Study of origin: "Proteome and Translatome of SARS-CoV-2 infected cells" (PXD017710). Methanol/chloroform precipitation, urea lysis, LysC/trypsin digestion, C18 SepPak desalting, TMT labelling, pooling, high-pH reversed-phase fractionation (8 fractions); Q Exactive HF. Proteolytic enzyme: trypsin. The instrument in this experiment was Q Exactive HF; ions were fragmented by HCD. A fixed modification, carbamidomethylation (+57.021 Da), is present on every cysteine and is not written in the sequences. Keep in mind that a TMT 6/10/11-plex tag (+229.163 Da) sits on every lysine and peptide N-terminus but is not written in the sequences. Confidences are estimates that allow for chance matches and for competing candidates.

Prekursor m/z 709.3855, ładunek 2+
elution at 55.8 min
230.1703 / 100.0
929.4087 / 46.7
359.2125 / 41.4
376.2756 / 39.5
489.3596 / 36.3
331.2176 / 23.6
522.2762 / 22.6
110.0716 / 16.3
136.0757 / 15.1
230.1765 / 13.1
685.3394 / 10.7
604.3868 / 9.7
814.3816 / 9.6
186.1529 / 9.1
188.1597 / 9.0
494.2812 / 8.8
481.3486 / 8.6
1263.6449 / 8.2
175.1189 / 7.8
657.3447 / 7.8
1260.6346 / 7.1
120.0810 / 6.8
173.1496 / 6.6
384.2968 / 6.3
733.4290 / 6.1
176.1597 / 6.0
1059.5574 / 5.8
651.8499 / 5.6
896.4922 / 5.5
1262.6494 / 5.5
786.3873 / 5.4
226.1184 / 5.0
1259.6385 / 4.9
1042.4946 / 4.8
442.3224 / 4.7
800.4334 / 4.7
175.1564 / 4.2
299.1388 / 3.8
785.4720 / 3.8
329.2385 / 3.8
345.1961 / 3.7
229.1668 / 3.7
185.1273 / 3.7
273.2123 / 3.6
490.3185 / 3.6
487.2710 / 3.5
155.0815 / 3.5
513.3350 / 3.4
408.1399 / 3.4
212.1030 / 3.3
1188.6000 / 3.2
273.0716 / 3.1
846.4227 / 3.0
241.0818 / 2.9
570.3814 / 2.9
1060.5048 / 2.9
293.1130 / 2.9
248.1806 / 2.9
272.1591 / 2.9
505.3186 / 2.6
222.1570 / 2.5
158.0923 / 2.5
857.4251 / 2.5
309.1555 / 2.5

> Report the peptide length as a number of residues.
Length: 7 residues.

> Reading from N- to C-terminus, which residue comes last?
K, lysine.

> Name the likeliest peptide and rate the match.
EYYEDIK
Posterior probability: 0.99
Could also be: -

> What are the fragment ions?
y1 = 376.28; y2 = 489.36; y3 = 604.39; y4 = 733.43; y5 = 896.49; y6 = 1059.56; b1 = 359.21; b2 = 522.28; b3 = 685.34; b4 = 814.38; b5 = 929.41; b6 = 1042.49; a1 = 331.22; a2 = 494.28; a3 = 657.34; a4 = 786.39; internal YE = 293.11; internal YED = 408.14; imm(Y) = 136.08; whole tag = 230.17

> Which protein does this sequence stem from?
Lipid droplet-associated hydrolase (LDAH, Q9H6V9), residues 277 to 283.

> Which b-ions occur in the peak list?
b1, b2, b3, b4, b5 and b6.